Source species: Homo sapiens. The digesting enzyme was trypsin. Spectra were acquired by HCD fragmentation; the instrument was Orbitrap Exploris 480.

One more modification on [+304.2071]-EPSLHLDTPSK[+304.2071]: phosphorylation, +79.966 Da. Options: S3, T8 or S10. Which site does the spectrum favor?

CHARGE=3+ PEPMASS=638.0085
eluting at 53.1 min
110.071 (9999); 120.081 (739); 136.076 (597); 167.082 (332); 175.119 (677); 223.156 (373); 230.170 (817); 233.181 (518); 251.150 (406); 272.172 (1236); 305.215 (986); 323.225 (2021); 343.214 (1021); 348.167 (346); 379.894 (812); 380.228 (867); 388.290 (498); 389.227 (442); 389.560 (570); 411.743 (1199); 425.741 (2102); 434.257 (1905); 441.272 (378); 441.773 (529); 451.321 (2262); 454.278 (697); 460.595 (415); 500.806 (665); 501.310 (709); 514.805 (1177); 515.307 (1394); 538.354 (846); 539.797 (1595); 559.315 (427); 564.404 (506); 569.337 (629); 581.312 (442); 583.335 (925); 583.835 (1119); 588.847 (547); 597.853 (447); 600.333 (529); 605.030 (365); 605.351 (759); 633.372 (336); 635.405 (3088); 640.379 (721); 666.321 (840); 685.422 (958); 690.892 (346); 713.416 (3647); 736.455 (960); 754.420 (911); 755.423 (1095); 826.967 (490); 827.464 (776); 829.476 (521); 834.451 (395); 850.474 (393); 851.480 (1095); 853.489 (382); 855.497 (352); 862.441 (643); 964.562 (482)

Assigned site S3: [+304.2071]-EPS[+79.9663]LHLDTPSK[+304.2071]. Modification at S3 explains y4 at 736.455, y5 at 851.480 and y6 at 964.562; modification at T8 does not. The ions y3 at 635.405, y4 at 736.455 and y5 at 851.480 fit S3 and not S10.

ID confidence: 99%
Ions assigned:
- y1, 451.321
- y2, 538.354
- y3, 635.405
- y4, 736.455
- y5, 851.480
- y6, 964.562
- b1, 434.257
- y5-NH3, 834.451
- y10-H3PO4 2+, 690.892
- b3-H3PO4, 600.333
- b4-H3PO4, 713.416
- b5-H3PO4, 850.474
- b5-H3PO4 2+, 425.741
- b7-H3PO4 2+, 539.797
- parent-H3PO4 3+, 605.351
- internal LH-CO, 223.156
- internal LH, 251.150
- imm. H, 110.071
- tag ion, 305.215